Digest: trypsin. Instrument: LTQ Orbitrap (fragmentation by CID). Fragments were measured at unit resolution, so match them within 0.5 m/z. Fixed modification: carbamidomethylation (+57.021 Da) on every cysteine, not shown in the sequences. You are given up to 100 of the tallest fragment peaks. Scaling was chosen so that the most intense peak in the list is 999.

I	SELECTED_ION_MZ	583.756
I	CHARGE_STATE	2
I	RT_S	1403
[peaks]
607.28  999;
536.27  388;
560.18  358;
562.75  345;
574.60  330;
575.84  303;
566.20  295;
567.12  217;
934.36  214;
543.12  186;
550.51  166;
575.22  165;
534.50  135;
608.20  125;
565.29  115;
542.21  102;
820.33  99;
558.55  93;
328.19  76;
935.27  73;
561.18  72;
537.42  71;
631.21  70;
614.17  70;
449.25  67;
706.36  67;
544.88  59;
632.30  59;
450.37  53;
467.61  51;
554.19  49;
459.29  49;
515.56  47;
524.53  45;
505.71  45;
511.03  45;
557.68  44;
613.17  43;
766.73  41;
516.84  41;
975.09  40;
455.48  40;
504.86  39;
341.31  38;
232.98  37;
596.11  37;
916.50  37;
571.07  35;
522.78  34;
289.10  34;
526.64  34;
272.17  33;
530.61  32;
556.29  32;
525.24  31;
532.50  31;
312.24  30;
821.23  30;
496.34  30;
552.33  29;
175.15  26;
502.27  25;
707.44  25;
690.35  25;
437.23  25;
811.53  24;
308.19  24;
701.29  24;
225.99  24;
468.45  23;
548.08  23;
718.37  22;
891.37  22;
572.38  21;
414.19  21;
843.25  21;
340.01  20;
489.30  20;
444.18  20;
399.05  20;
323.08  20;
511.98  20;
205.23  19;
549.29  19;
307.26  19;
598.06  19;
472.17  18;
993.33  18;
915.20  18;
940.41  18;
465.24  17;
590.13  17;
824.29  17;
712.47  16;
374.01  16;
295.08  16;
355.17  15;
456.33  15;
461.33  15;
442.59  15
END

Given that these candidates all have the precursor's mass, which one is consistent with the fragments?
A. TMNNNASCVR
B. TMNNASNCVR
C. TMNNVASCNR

Best fit: C

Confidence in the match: secure, 99%
Identified fragments:
| m/z | ion |
|---|---|
| 175.15 | y1 +R |
| 289.10 | y2 +N |
| 449.25 | y3 +C |
| 536.27 | y4 +S |
| 607.28 | y5 +A |
| 706.36 | y6 +V |
| 820.33 | y7 +N |
| 934.36 | y8 +N |
| 232.98 | b2 +TM |
| 560.18 | b5 +NNV |
| 631.21 | b6 +A |
| 718.37 | b7 +S |
| 444.18 | b4-NH3 |
| 542.21 | b5-H2O |
| 543.12 | b5-NH3 |
| 613.17 | b6-H2O |
| 614.17 | b6-NH3 |
| 701.29 | b7-NH3 |
| 574.60 | precursor-H2O 2+ |
| 537.42 | y4 M+1 |
| 561.18 | b5 M+1 |
| 608.20 | y5 M+1 |
| 707.44 | y6 M+1 |
| 821.23 | y7 M+1 |
| 935.27 | y8 M+1 |